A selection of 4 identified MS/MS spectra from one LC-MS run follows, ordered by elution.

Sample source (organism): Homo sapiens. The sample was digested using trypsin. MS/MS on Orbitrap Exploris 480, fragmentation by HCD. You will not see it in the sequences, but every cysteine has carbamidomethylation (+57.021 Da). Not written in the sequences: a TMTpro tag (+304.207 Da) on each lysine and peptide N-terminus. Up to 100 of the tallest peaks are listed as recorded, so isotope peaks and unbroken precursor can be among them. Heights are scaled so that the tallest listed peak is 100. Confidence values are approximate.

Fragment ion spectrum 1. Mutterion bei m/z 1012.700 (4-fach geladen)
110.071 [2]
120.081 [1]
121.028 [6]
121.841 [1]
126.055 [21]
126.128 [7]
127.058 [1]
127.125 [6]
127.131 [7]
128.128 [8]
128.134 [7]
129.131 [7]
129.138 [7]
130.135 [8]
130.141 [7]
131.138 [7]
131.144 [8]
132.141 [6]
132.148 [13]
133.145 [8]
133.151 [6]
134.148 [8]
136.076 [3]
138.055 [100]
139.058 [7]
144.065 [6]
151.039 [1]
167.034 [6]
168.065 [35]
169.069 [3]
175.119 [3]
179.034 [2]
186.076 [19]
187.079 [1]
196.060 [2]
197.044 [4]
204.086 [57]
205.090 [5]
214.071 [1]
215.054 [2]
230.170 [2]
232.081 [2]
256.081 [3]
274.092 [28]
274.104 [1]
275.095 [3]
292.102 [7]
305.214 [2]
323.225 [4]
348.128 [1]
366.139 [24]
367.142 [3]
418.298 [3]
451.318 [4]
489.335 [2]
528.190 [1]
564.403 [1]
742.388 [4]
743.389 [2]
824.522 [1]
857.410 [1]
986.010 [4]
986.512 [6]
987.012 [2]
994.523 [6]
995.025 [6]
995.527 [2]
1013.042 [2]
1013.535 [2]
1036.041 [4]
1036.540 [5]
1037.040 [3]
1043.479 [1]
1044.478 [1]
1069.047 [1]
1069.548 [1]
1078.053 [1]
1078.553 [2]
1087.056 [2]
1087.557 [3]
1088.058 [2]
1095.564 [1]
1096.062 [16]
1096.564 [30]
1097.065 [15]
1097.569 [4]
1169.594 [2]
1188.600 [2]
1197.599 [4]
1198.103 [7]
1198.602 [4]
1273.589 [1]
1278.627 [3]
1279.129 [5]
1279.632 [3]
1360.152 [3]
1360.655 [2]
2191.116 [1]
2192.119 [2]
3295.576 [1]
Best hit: LANLTQGEDQYYLR with an N-glycan of about 2060 Da, composition not settled
Est. probability: 0.90
Observed mass: 4046.771 Da
Assigned peaks: [(175.119, "y1 +R"), (742.388, "y5"), (857.410, "y6 +D"), (1043.479, "y8 +GE"), (418.298, "b1 +L"), (489.335, "b2 +A"), (138.055, "oxonium HexNAc fragment"), (144.065, "oxonium HexNAc fragment"), (168.065, "oxonium HexNAc-2H2O"), (186.076, "oxonium HexNAc-H2O"), (204.086, "oxonium HexNAc"), (274.092, "oxonium NeuAc-H2O"), (292.102, "oxonium NeuAc"), (366.139, "oxonium HexHexNAc"), (528.190, "oxonium Hex2HexNAc"), (994.523, "Y0²⁺"), (1096.062, "Y1²⁺"), (1197.599, "Y2²⁺"), (1278.627, "Y3²⁺"), (2191.116, "Y1"), (136.076, "immonium Y"), (305.214, "intact tag"), (126.128, "reporter ion"), (127.125, "reporter ion"), (127.131, "reporter ion"), (128.128, "reporter ion"), (128.134, "reporter ion"), (129.131, "reporter ion"), (129.138, "reporter ion"), (130.135, "reporter ion"), (130.141, "reporter ion"), (131.138, "reporter ion"), (131.144, "reporter ion"), (132.141, "reporter ion"), (132.148, "reporter ion"), (133.145, "reporter ion"), (133.151, "reporter ion"), (134.148, "reporter ion"), (139.058, "oxonium HexNAc fragment iso1"), (169.069, "oxonium HexNAc-2H2O iso1"), (187.079, "oxonium HexNAc-H2O iso1"), (205.090, "oxonium HexNAc iso1"), (275.095, "oxonium NeuAc-H2O iso1"), (367.142, "oxonium HexHexNAc iso1"), (743.389, "y5 iso1"), (995.025, "Y0²⁺ iso1"), (995.527, "Y0²⁺ iso2"), (1044.478, "y8 iso1"), (1096.564, "Y1²⁺ iso1"), (1097.065, "Y1²⁺ iso2"), (1097.569, "Y1²⁺ iso3"), (1198.103, "Y2²⁺ iso1"), (1198.602, "Y2²⁺ iso2"), (1279.129, "Y3²⁺ iso1"), (1279.632, "Y3²⁺ iso2"), (2192.119, "Y1 iso1")]

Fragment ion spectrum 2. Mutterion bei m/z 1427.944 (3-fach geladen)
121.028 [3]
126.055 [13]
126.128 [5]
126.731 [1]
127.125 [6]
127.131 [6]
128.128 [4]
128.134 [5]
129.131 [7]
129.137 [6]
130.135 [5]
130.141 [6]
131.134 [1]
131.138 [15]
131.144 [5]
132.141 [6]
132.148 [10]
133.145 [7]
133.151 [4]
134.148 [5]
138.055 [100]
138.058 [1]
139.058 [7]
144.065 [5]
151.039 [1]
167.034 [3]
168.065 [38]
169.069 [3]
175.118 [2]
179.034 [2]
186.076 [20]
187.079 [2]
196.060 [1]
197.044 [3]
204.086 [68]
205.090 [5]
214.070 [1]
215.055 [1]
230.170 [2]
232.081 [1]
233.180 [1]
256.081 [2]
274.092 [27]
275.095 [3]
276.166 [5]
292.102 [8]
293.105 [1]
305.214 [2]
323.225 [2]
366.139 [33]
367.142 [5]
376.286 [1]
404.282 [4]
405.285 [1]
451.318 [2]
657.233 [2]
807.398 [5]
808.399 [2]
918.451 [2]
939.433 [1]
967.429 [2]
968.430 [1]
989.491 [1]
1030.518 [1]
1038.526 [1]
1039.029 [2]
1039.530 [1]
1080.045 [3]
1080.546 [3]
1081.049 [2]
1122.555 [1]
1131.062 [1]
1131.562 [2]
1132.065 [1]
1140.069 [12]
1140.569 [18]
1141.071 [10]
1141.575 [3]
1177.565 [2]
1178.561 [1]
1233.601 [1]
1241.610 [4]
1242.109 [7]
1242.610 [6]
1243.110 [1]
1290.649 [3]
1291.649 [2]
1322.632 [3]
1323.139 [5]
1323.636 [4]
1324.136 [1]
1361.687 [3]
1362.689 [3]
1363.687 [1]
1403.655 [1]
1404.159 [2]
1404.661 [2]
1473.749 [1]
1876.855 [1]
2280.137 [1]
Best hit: VCQDCPLLAPLN(+2204.77)DTR as its M+1 isotope
Est. probability: 0.90
Bonds covered: 8 of 14; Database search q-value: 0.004; Observed mass: 4280.810 Da (M+1 peak)
Assigned peaks: [(175.118, "y1 +R"), (276.166, "y2 +T"), (404.282, "b1 +V"), (807.398, "b4 +CQD"), (967.429, "b5 +C"), (1177.565, "b7 +PL"), (1290.649, "b8 +L"), (1361.687, "b9 +A"), (376.286, "a1"), (939.433, "a5"), (138.055, "oxonium HexNAc fragment"), (144.065, "oxonium HexNAc fragment"), (168.065, "oxonium HexNAc-2H2O"), (186.076, "oxonium HexNAc-H2O"), (204.086, "oxonium HexNAc"), (274.092, "oxonium NeuAc-H2O"), (292.102, "oxonium NeuAc"), (366.139, "oxonium HexHexNAc"), (657.233, "oxonium HexHexNAcNeuAc"), (1140.069, "Y1²⁺"), (1241.610, "Y2²⁺"), (1322.632, "Y3²⁺"), (1403.655, "Y4²⁺"), (305.214, "intact tag"), (126.128, "reporter ion"), (127.125, "reporter ion"), (127.131, "reporter ion"), (128.128, "reporter ion"), (128.134, "reporter ion"), (129.131, "reporter ion"), (129.137, "reporter ion"), (130.135, "reporter ion"), (130.141, "reporter ion"), (131.134, "reporter ion"), (131.138, "reporter ion"), (131.144, "reporter ion"), (132.141, "reporter ion"), (132.148, "reporter ion"), (133.145, "reporter ion"), (133.151, "reporter ion"), (134.148, "reporter ion"), (139.058, "oxonium HexNAc fragment iso1"), (169.069, "oxonium HexNAc-2H2O iso1"), (187.079, "oxonium HexNAc-H2O iso1"), (205.090, "oxonium HexNAc iso1"), (275.095, "oxonium NeuAc-H2O iso1"), (293.105, "oxonium NeuAc iso1"), (367.142, "oxonium HexHexNAc iso1"), (405.285, "b1 iso1"), (808.399, "b4 iso1"), (968.430, "b5 iso1"), (1140.569, "Y1²⁺ iso1"), (1141.071, "Y1²⁺ iso2"), (1141.575, "Y1²⁺ iso3"), (1178.561, "b7 iso1"), (1242.109, "Y2²⁺ iso1"), (1242.610, "Y2²⁺ iso2"), (1243.110, "Y2²⁺ iso3"), (1291.649, "b8 iso1"), (1323.139, "Y3²⁺ iso1"), (1323.636, "Y3²⁺ iso2"), (1324.136, "Y3²⁺ iso3"), (1362.689, "b9 iso1"), (1363.687, "b9 iso2"), (1404.159, "Y4²⁺ iso1"), (1404.661, "Y4²⁺ iso2")]

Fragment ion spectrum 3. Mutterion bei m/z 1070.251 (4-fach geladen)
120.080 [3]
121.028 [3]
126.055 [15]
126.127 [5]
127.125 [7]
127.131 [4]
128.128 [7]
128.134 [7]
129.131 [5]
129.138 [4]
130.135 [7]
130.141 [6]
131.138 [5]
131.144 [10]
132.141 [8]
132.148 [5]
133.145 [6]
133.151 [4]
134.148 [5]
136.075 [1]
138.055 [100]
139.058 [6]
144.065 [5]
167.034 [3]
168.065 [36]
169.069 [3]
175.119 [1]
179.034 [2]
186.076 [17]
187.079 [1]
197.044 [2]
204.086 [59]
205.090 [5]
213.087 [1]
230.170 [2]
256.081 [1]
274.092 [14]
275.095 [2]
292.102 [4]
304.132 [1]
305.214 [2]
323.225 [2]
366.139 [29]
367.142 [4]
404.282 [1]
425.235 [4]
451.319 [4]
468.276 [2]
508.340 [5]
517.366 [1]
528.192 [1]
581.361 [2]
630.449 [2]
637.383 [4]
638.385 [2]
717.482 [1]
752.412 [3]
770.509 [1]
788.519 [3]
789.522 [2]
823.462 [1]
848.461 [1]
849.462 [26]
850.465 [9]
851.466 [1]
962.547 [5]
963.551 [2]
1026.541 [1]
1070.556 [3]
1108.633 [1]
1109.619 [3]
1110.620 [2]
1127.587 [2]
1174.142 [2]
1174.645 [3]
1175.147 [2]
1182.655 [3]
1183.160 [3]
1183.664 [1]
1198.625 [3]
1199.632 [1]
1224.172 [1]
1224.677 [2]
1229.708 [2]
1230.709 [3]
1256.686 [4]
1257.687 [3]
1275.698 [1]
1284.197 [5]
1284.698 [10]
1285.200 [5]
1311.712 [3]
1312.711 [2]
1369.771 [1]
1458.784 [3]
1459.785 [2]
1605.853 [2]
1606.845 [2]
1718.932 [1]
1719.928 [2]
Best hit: YLGN(+1913.68)ATAIFFLPDEGK
Est. probability: 0.90
Bonds covered: 11 of 15; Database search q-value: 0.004; Observed mass: 4276.975 Da
Assigned peaks: [(451.319, "y1 +K"), (508.340, "y2 +G"), (637.383, "y3 +E"), (849.462, "y5 +PD"), (425.235, "y5²⁺"), (962.547, "y6 +L"), (1109.619, "y7 +F"), (1256.686, "y8 +F"), (1369.771, "y9 +I"), (468.276, "b1 +Y"), (581.361, "b2 +L"), (823.462, "b5 +GNA"), (1108.633, "b8 +TAI"), (138.055, "oxonium HexNAc fragment"), (144.065, "oxonium HexNAc fragment"), (168.065, "oxonium HexNAc-2H2O"), (186.076, "oxonium HexNAc-H2O"), (204.086, "oxonium HexNAc"), (274.092, "oxonium NeuAc-H2O"), (292.102, "oxonium NeuAc"), (366.139, "oxonium HexHexNAc"), (528.192, "oxonium Hex2HexNAc"), (1182.655, "Y0²⁺"), (1284.197, "Y1²⁺"), (213.087, "int PD"), (120.080, "immonium F"), (136.075, "immonium Y"), (305.214, "intact tag"), (126.127, "reporter ion"), (127.125, "reporter ion"), (127.131, "reporter ion"), (128.128, "reporter ion"), (128.134, "reporter ion"), (129.131, "reporter ion"), (129.138, "reporter ion"), (130.135, "reporter ion"), (130.141, "reporter ion"), (131.138, "reporter ion"), (131.144, "reporter ion"), (132.141, "reporter ion"), (132.148, "reporter ion"), (133.145, "reporter ion"), (133.151, "reporter ion"), (134.148, "reporter ion"), (139.058, "oxonium HexNAc fragment iso1"), (169.069, "oxonium HexNAc-2H2O iso1"), (187.079, "oxonium HexNAc-H2O iso1"), (205.090, "oxonium HexNAc iso1"), (275.095, "oxonium NeuAc-H2O iso1"), (367.142, "oxonium HexHexNAc iso1"), (638.385, "y3 iso1"), (850.465, "y5 iso1"), (851.466, "y5 iso2"), (963.551, "y6 iso1"), (1110.620, "y7 iso1"), (1183.160, "Y0²⁺ iso1"), (1183.664, "Y0²⁺ iso2"), (1257.687, "y8 iso1"), (1284.698, "Y1²⁺ iso1"), (1285.200, "Y1²⁺ iso2")]

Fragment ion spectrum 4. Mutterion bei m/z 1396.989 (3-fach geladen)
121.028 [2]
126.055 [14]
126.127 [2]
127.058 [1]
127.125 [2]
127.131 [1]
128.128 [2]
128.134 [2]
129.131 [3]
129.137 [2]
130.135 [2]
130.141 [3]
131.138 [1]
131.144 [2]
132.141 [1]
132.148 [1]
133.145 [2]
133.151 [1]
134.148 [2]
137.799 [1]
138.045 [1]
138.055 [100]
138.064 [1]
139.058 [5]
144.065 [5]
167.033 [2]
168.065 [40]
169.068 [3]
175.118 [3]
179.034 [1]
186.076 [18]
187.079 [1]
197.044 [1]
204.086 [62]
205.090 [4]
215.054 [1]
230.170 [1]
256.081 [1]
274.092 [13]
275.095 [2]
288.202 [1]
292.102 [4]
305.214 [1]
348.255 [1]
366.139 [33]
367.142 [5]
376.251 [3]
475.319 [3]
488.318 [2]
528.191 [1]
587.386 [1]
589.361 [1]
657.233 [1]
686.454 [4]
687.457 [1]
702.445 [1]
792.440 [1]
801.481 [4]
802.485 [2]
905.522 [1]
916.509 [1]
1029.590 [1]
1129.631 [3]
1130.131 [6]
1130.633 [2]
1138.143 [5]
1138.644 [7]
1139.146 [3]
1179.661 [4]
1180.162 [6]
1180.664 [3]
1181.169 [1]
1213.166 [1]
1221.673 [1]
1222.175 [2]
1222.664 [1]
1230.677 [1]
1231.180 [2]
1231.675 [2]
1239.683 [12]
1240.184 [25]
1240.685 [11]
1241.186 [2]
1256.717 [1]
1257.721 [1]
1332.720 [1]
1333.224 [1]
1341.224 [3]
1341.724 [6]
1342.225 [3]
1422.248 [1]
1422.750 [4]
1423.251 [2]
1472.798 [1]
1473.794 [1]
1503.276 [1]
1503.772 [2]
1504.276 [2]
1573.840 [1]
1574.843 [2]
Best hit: AVN(+1913.68)ITSENLIDDVVSLIR
Est. probability: 0.90
Bonds covered: 9 of 17; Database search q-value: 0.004; Observed mass: 4187.945 Da
Assigned peaks: [(175.118, "y1 +R"), (488.318, "y4 +SLI"), (686.454, "y6 +VV"), (801.481, "y7 +D"), (916.509, "y8 +D"), (1256.717, "y11 +NLI"), (1573.840, "y14 +TSE"), (376.251, "b1 +A"), (475.319, "b2 +V"), (1239.683, "y11-NH3"), (138.055, "oxonium HexNAc fragment"), (144.065, "oxonium HexNAc fragment"), (168.065, "oxonium HexNAc-2H2O"), (186.076, "oxonium HexNAc-H2O"), (204.086, "oxonium HexNAc"), (274.092, "oxonium NeuAc-H2O"), (292.102, "oxonium NeuAc"), (366.139, "oxonium HexHexNAc"), (528.191, "oxonium Hex2HexNAc"), (657.233, "oxonium HexHexNAcNeuAc"), (1138.143, "Y0²⁺"), (1341.224, "Y2²⁺"), (1422.248, "Y3²⁺"), (305.214, "intact tag"), (126.127, "reporter ion"), (127.125, "reporter ion"), (127.131, "reporter ion"), (128.128, "reporter ion"), (128.134, "reporter ion"), (129.131, "reporter ion"), (129.137, "reporter ion"), (130.135, "reporter ion"), (130.141, "reporter ion"), (131.138, "reporter ion"), (131.144, "reporter ion"), (132.141, "reporter ion"), (132.148, "reporter ion"), (133.145, "reporter ion"), (133.151, "reporter ion"), (134.148, "reporter ion"), (139.058, "oxonium HexNAc fragment iso1"), (169.068, "oxonium HexNAc-2H2O iso1"), (187.079, "oxonium HexNAc-H2O iso1"), (205.090, "oxonium HexNAc iso1"), (275.095, "oxonium NeuAc-H2O iso1"), (367.142, "oxonium HexHexNAc iso1"), (687.457, "y6 iso1"), (802.485, "y7 iso1"), (1138.644, "Y0²⁺ iso1"), (1139.146, "Y0²⁺ iso2"), (1240.685, "y11-NH3 iso1"), (1257.721, "y11 iso1"), (1341.724, "Y2²⁺ iso1"), (1342.225, "Y2²⁺ iso2"), (1574.843, "y14 iso1")]